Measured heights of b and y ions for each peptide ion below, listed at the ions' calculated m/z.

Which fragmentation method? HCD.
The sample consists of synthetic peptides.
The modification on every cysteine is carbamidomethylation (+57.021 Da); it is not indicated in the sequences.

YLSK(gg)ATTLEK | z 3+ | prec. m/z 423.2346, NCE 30
[
147.113,0.390 <y1+>
245.647,0.020 <y4++>
276.155,0.340 <y2+>
277.155,0.380 <b2+>
296.171,0.020 <y5++>
303.666,0.010 <b4++>
364.187,0.040 <b3+>
389.239,0.330 <y3+>
452.759,0.130 <y7++>
490.287,0.440 <y4+>
496.275,0.280 <y8++>
496.774,0.110 <b8++>
552.817,0.040 <y9++>
591.335,0.500 <y5+>
606.325,0.020 <b4+>
662.372,1.000 <y6+>
677.362,0.010 <b5+>
904.510,0.050 <y7+>
991.542,0.040 <y8+>
992.541,0.020 <b8+>
]

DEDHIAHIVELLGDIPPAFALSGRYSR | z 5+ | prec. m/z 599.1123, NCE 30
[
175.119,0.030 <y1+>
408.888,0.100 <y11+++>
409.675,0.030 <b7++>
441.239,0.690 <y12+++>
455.249,0.020 <y8++>
466.217,0.050 <b8++>
497.163,0.020 <b4+>
515.751,0.050 <b9++>
528.783,0.070 <y9++>
564.301,0.110 <y10++>
580.273,0.480 <b10++>
610.247,0.020 <b5+>
612.828,1.000 <y11++>
636.815,0.390 <b11++>
661.354,0.730 <y12++>
681.284,0.020 <b6+>
693.357,0.090 <b12++>
717.896,0.020 <y13++>
721.867,0.050 <b13++>
779.381,0.370 <b14++>
803.920,0.020 <y15++>
804.413,0.020 <b23+++>
818.343,0.050 <b7+>
835.923,0.020 <b15++>
931.427,0.030 <b8+>
1030.495,0.050 <b9+>
1159.538,0.050 <b10+>
1272.622,0.020 <b11+>
1557.754,0.010 <b14+>
]

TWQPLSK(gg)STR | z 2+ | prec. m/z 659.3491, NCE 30
[
175.119,0.020 <y1+>
276.167,0.010 <y2+>
288.134,0.280 <b2+>
346.688,0.010 <y5++>
363.199,0.030 <y3+>
416.193,0.060 <b3+>
451.756,0.080 <y7++>
605.337,0.030 <y4+>
692.369,0.080 <y5+>
805.453,0.050 <y6+>
902.505,1.000 <y7+>
1030.564,0.230 <y8+>
]

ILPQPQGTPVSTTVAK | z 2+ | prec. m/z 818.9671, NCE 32
[
147.113,0.040 <y1+>
218.150,0.070 <y2+>
227.175,0.070 <b2+>
317.218,0.020 <y3+>
324.228,0.010 <b3+>
418.266,0.030 <y4+>
452.287,0.020 <b4+>
519.314,0.030 <y5+>
544.801,0.020 <y11++>
593.327,0.830 <y12++>
606.346,0.080 <y6+>
657.357,0.010 <y13++>
705.883,0.180 <y14++>
762.425,0.040 <y15++>
802.467,0.340 <y8+>
903.515,0.040 <y9+>
960.536,0.220 <y10+>
1088.595,0.040 <y11+>
1185.647,1.000 <y12+>
1410.759,0.060 <y14+>
]

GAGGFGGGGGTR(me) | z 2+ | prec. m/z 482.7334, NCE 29
[
129.066,0.070 <b2+>
186.087,0.040 <b3+>
189.135,0.040 <y1+>
243.109,0.100 <b4+>
361.683,0.110 <y8++>
390.177,0.060 <b5+>
404.225,0.050 <y4+>
418.704,0.030 <y10++>
461.247,0.130 <y5+>
518.268,0.300 <y6+>
575.290,1.000 <y7+>
722.358,0.200 <y8+>
779.379,0.090 <y9+>
836.401,0.130 <y10+>
]

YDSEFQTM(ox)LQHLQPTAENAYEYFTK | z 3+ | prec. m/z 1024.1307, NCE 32
[
147.113,0.220 <y1+>
248.160,0.400 <y2+>
279.098,0.920 <b2+>
366.130,0.360 <b3+>
395.229,0.370 <y3+>
495.172,0.260 <b4+>
558.292,0.390 <y4+>
642.241,0.090 <b5+>
687.335,0.250 <y5+>
717.333,0.220 <y12++>
770.299,0.090 <b6+>
850.398,0.230 <y6+>
906.434,0.140 <y15++>
921.435,0.140 <y7+>
1035.478,0.230 <y8+>
1151.046,0.130 <y19++>
1164.521,0.150 <y9+>
1235.558,0.190 <y10+>
1288.610,0.160 <y21++>
1336.606,0.220 <y11+>
1396.647,0.110 <y23++>
1433.658,1.000 <y12+>
1811.860,0.100 <y15+>
]

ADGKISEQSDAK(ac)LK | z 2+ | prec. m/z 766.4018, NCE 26
[
147.113,0.050 <y1+>
260.197,0.110 <y2+>
372.188,0.140 <b4+>
430.302,0.050 <y3+>
485.272,0.380 <b5+>
501.340,0.160 <y4+>
572.304,0.080 <b6+>
636.807,0.040 <b12++>
644.859,0.080 <y11++>
673.370,1.000 <y12++>
701.346,0.130 <b7+>
703.398,0.120 <y6+>
730.883,0.100 <y13++>
829.405,0.030 <b8+>
831.457,0.160 <y7+>
960.500,0.180 <y8+>
1031.464,0.110 <b10+>
1047.532,0.970 <y9+>
1102.501,0.030 <b11+>
1160.616,0.430 <y10+>
1385.691,0.070 <b13+>
]

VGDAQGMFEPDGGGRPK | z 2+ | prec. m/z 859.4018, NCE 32
[
147.113,0.020 <y1+>
157.097,0.030 <b2+>
244.166,0.060 <y2+>
272.124,0.230 <b3+>
343.161,0.140 <b4+>
400.267,0.010 <y3+>
457.288,0.020 <y4+>
471.220,0.070 <b5+>
514.310,0.030 <y5+>
528.241,0.040 <b6+>
571.331,0.490 <y6+>
624.296,0.030 <y12++>
659.282,0.050 <b7+>
686.358,0.050 <y7+>
688.325,0.040 <y13++>
723.843,0.100 <y14++>
781.357,0.040 <y15++>
783.411,1.000 <y8+>
806.350,0.030 <b8+>
809.868,0.060 <y16++>
912.453,0.290 <y9+>
935.393,0.050 <b9+>
1059.522,0.440 <y10+>
1190.562,0.160 <y11+>
1247.584,0.550 <y12+>
1375.642,0.090 <y13+>
1474.638,0.030 <b15+>
]

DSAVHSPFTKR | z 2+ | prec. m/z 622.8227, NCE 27
[
175.119,0.290 <y1+>
203.066,0.050 <b2+>
274.103,0.480 <b3+>
373.172,0.080 <b4+>
436.741,0.660 <y7++>
486.275,0.180 <y8++>
510.231,0.360 <b5+>
521.793,0.170 <y9++>
565.309,0.400 <y10++>
597.263,0.300 <b6+>
648.383,0.640 <y5+>
735.415,0.980 <y6+>
872.474,1.000 <y7+>
971.542,0.100 <y8+>
1070.526,0.110 <b10+>
]